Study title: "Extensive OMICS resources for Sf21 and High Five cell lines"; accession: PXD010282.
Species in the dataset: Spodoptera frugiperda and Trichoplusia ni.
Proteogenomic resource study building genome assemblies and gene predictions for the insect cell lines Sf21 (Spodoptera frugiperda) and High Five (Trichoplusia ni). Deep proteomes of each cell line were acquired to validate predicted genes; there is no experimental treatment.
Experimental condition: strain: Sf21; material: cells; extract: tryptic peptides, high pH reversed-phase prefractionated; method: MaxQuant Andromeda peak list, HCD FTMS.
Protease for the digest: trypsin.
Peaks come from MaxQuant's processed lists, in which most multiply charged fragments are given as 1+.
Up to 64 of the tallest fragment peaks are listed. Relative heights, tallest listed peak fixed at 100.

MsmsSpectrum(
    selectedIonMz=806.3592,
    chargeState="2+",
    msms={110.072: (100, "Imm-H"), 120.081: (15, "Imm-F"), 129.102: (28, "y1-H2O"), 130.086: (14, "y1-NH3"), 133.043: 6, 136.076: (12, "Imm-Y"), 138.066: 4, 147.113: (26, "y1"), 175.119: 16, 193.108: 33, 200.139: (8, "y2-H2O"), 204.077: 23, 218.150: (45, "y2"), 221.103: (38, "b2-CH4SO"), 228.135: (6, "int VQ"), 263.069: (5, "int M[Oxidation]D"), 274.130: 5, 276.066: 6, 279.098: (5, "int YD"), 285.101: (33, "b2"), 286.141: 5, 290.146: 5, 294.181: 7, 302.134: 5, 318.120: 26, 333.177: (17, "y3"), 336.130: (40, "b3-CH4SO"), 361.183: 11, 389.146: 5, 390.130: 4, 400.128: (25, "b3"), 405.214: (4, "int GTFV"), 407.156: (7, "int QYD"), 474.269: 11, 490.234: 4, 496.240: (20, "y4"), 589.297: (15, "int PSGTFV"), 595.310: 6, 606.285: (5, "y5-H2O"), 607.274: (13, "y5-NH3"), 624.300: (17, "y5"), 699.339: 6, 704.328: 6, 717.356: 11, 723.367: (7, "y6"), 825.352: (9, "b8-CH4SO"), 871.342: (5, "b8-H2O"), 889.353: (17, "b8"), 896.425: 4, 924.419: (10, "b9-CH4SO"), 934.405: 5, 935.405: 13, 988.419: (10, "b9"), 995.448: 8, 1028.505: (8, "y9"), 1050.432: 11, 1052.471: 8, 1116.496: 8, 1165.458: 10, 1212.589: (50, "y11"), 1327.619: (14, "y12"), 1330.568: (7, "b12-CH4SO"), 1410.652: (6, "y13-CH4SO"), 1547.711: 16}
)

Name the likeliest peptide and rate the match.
{"HM[Oxidation]DPSGTFVQYDAK": 0.99}

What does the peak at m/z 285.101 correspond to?
At m/z 285.101: b2, corresponding to the first 2 residues (HM), charge 1+.

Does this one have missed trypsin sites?
Missed sites: 0.

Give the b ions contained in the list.
b2, b3, b8 and b9.

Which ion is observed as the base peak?
mz=110.072; ion=Imm-H; description=the immonium ion of histidine